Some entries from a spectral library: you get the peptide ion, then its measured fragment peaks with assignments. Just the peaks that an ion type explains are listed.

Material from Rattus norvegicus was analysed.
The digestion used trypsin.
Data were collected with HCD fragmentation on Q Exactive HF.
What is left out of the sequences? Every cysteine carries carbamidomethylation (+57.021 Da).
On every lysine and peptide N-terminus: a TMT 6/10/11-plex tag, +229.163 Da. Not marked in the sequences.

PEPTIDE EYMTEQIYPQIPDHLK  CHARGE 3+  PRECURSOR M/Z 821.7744
BEGIN PEAKS
- [838.500,100] = y5
- [1011.468,60] = b6
- [1124.552,44] = b7
- [226.119,43] = int(PQ)
- [136.076,37] = Imm-Y
- [1287.616,36] = b8
- [1176.698,32] = y8
- [376.276,31] = y1
- [626.420,29] = y3
- [419.754,29] = y5²⁺
- [588.852,27] = y8²⁺
- [230.171,20] = cleaved tag
- [883.407,19] = b5
- [489.361,18] = y2
- [339.203,16] = int(PQI)
- [101.072,16] = Imm-Q
- [754.366,15] = b4
- [313.714,14] = y3²⁺
- [653.317,13] = b3
- [110.072,10] = Imm-H
- [476.296,9] = y6²⁺
- [951.590,8] = y6
- [102.056,7] = Imm-E
- [389.182,6] = int(YPQ)
- [741.449,6] = y4
- [670.381,6] = y9²⁺
- [258.110,5] = int(EQ)
- [983.479,5] = a6
- [410.748,5] = y5-H2O²⁺
- [522.275,5] = b2
- [359.214,4] = b1
- [1339.767,4] = y9
- [198.124,4] = int(PQ-CO)
- [1512.727,4] = b10
END PEAKS
Estimated confidence: 99%

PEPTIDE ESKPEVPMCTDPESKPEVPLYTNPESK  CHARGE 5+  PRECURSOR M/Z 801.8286
BEGIN PEAKS
- [689.405,100] = y4
- [345.205,69] = y4²⁺
- [910.149,64] = b18³⁺
- [866.939,62] = b11²⁺
- [463.309,40] = y2
- [136.076,32] = Imm-Y
- [980.187,32] = b20³⁺
- [564.838,32] = b6²⁺
- [592.354,22] = y3
- [376.276,19] = y1
- [877.127,18] = b17³⁺
- [227.103,16] = int(PE)
- [230.171,14] = cleaved tag
- [671.392,14] = y4-H2O
- [336.200,13] = y4-H2O²⁺
- [211.144,13] = int(PL)
- [1034.543,10] = b21³⁺
- [678.884,10] = b8²⁺
- [904.487,10] = y6
- [793.433,9] = y12-NH3²⁺
- [515.304,9] = b5²⁺
- [183.149,9] = int(PL-CO)
- [574.340,9] = y3-H2O
- [199.108,9] = int(PE-CO)
- [1364.716,8] = b18²⁺
- [1128.675,8] = b6
- [326.172,8] = int(PEV)
- [759.401,7] = b9²⁺ M+1
- [1068.246,6] = b22³⁺
- [758.426,6] = y16³⁺
- [374.208,6] = int(PLY)
- [1106.260,6] = b23³⁺
- [809.436,6] = b10²⁺
- [792.937,5] = y12-H2O²⁺
- [758.898,5] = b9²⁺
- [589.298,5] = int(PLYTN)
- [887.474,5] = y6-NH3
END PEAKS
Estimated confidence: 99%

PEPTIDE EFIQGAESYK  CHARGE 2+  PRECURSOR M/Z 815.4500
BEGIN PEAKS
- [230.171,100] = cleaved tag
- [359.213,59] = b1
- [619.366,57] = b3
- [506.281,55] = b2
- [883.473,52] = y6
- [376.276,49] = y1
- [747.425,46] = b4
- [331.219,37] = a1
- [806.445,37] = precursor-H2O²⁺
- [1011.531,35] = y7
- [626.372,34] = y3
- [217.082,30] = int(ES)
- [1271.686,23] = y9
- [1124.623,21] = y8
- [1004.525,20] = b7
- [755.419,18] = y4
- [539.337,17] = y2
- [875.482,17] = b6
- [994.507,15] = y7-NH3
- [804.452,14] = b5
- [826.457,12] = y5
- [1091.566,12] = b8
- [591.373,11] = a3
- [1254.623,9] = b9
- [478.289,9] = a2
- [136.076,8] = Imm-Y
- [719.433,7] = a4
END PEAKS
Estimated confidence: 99%

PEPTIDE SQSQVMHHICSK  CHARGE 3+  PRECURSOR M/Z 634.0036
BEGIN PEAKS
- [623.340,100] = y3
- [110.072,97] = Imm-H
- [230.171,89] = cleaved tag
- [736.423,72] = y4
- [890.460,59] = b6
- [437.246,38] = y5²⁺
- [1027.530,34] = b7
- [376.275,31] = y1
- [759.419,31] = b5
- [582.792,28] = b8²⁺
- [873.479,25] = y5
- [514.264,21] = b7²⁺
- [660.358,17] = b4
- [463.309,17] = y2
- [872.441,16] = b6-H2O
- [223.156,14] = y2-H2O²⁺
- [639.339,13] = b9²⁺
- [1010.533,12] = y6
- [505.777,9] = y6²⁺
- [999.530,8] = a7
END PEAKS
Estimated confidence: 99%